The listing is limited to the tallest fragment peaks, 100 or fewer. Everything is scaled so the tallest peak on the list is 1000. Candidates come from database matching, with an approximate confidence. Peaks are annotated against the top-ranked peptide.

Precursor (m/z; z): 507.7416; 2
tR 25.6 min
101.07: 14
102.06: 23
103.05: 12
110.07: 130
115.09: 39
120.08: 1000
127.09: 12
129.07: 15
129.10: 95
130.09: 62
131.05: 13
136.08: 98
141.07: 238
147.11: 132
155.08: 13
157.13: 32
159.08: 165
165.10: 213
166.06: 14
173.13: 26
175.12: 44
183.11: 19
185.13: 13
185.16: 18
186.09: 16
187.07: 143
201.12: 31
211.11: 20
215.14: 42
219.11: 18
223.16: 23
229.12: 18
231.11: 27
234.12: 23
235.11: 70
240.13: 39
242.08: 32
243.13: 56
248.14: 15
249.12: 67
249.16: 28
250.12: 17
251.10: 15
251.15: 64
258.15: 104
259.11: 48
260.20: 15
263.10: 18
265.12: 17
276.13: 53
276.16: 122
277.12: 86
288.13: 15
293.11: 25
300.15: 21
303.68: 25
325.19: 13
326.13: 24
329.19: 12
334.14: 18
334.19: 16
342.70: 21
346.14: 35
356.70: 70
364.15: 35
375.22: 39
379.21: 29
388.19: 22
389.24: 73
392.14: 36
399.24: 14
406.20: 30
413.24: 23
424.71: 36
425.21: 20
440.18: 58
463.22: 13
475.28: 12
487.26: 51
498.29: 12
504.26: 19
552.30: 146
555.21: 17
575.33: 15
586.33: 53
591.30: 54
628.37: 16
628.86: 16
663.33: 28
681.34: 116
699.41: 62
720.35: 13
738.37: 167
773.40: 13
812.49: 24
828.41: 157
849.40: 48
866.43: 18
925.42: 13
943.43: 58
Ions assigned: y1 +K at 147.11, y2 +E at 276.16, y3 +L at 389.24, y4 +Y at 552.30, y5 +E at 681.34, y6 +F at 828.41, y7 +D at 943.43, b2 +AD at 187.07, b3 +F at 334.14, y1-H2O at 129.10, y1-NH3 at 130.09, y2-H2O at 258.15, y5-H2O at 663.33, y6-NH3++ at 406.20, y7-H2O at 925.42, y7-H2O++ at 463.22, a2 at 159.08, LE-CO internal at 215.14, DF-CO internal at 235.11, LE internal at 243.13, FE-CO internal at 249.12, FE-H2O internal at 259.11, DF internal at 263.10, EY-CO internal at 265.12, FE internal at 277.12, EY internal at 293.11, DFE internal at 392.14, FEY internal at 440.18, DFEY internal at 555.21, imm E at 102.06, imm F at 120.08, imm Y at 136.08
Best match: ADFEYLEK
Estimated confidence: 0.99
Monoisotopic mass: 1013.4706 Da | Error: -1.9 ppm | Intensity explained: 57%
Probable second peptide in the scan: LHQPVHLLVGTPGR, 3+, precursor 508.63. Ions: y1 at 175.12, b2 at 251.15, y3 at 329.19, b3 at 379.21, y5 at 487.26, b5 at 575.33, y6 at 586.33, y7 at 699.41, y8 at 812.49

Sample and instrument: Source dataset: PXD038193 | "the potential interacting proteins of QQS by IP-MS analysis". Biological source: Arabidopsis thaliana. The sample: material: anthers; time: flower stage 12-15; genotype: QQS overexpression (35S:QQS-Flag); extract: anti-FLAG immunoprecipitation. Protease for the digest: trypsin. The spectra come from LTQ, and fragmentation was by HCD.